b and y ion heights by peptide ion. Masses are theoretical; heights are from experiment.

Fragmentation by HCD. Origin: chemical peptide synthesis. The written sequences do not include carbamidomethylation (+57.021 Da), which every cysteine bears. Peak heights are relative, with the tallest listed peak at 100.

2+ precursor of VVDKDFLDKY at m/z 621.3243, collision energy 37
182.081	61	y1
199.144	64	b2
310.176	100	y2
314.171	14	b3
409.226	7	b7^2+
425.203	43	y3
442.266	6	b4
464.742	7	y7^2+
522.256	12	y8^2+
538.287	18	y4
557.293	54	b5
571.790	9	y9^2+
685.356	32	y5
704.361	24	b6
800.383	32	y6
817.445	8	b7
928.477	26	y7
932.472	11	b8
1043.504	63	y8
1142.573	18	y9

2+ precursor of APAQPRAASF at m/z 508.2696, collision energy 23
166.086	8	y1
169.097	19	b2
240.134	11	b3
253.118	9	y2
368.193	39	b4
382.214	5	b8^2+
424.225	6	y8^2+
425.730	14	b9^2+
472.751	100	y9^2+
551.294	1	y5
621.347	1	b6
648.346	74	y6
692.384	1	b7
763.421	7	b8
776.405	13	y7
847.442	29	y8
850.453	4	b9
944.495	2	y9

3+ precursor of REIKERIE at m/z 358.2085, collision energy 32
148.060	7	y1
261.145	6	y2
264.169	1	b4^2+
286.151	100	b2
328.690	2	b5^2+
337.695	4	y5^2+
399.235	28	b3
406.741	13	b6^2+
417.246	30	y3
527.330	7	b4
546.288	87	y4
656.373	5	b5
674.383	32	y5
787.467	2	y6

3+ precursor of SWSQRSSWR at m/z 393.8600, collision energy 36
175.119	36	y1
268.135	3	y4^2+
274.119	8	b2
346.185	3	y5^2+
361.198	7	y2
410.215	6	y6^2+
448.230	10	y3
453.731	100	y7^2+
535.262	32	y4
546.770	11	y8^2+
732.342	7	b6

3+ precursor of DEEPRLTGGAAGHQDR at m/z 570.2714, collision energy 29
175.119	23	y1
245.077	48	b2
278.135	30	y4^2+
290.146	3	y2
306.646	30	y5^2+
342.165	39	y6^2+
374.119	5	b3
377.683	12	y7^2+
406.194	10	y8^2+
418.204	28	y3
434.705	10	y9^2+
478.228	3	b9^2+
485.228	3	y10^2+
513.746	11	b10^2+
549.265	3	b11^2+
555.263	25	y4
612.285	54	y5
646.305	3	b13^2+
668.347	100	y13^2+
683.322	32	y6
732.869	41	y14^2+
767.848	10	b15^2+
797.390	3	y15^2+
841.405	4	b7
868.402	8	y9
955.448	20	b9
1026.485	30	b10
1097.522	11	b11
1154.544	17	b12

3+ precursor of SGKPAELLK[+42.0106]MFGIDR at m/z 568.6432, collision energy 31
175.119	17	y1
273.156	6	b3
290.146	6	y2
304.164	4	y5^2+
342.190	2	b7^2+
369.684	2	y6^2+
403.230	6	y3
441.246	3	b5
454.737	9	y7^2+
460.251	58	y4
483.785	13	b9^2+
511.279	3	y8^2+
570.288	21	b6
607.320	89	y5
683.372	41	b7
738.360	100	y6
796.456	30	b8
908.466	47	y7
966.562	19	b9
1021.550	8	y8
1097.602	7	b10

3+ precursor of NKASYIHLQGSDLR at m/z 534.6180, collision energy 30
175.119	4	y1
243.145	16	b2
288.203	100	y2
314.182	10	b3
338.175	2	y6^2+
394.717	5	y7^2+
401.214	2	b4
407.714	13	b7^2+
463.246	24	y8^2+
464.256	6	b8^2+
490.262	5	y4
519.788	10	y9^2+
528.285	5	b9^2+
547.283	21	y5
601.320	7	y10^2+
644.836	42	y11^2+
657.826	20	b12^2+
675.342	28	y6
677.362	15	b6
680.354	81	y12^2+
744.402	3	y13^2+
788.426	22	y7
814.421	4	b7
925.485	13	y8
927.505	3	b8

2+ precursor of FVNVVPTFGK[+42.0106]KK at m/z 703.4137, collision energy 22
147.113	4	y1
247.144	7	b2
361.187	14	b3
460.255	39	b4
502.335	1	y4
559.324	36	b5
580.345	28	y10^2+
629.880	4	y11^2+
847.504	100	y7
946.572	27	y8
1045.641	6	y9
1159.683	10	y10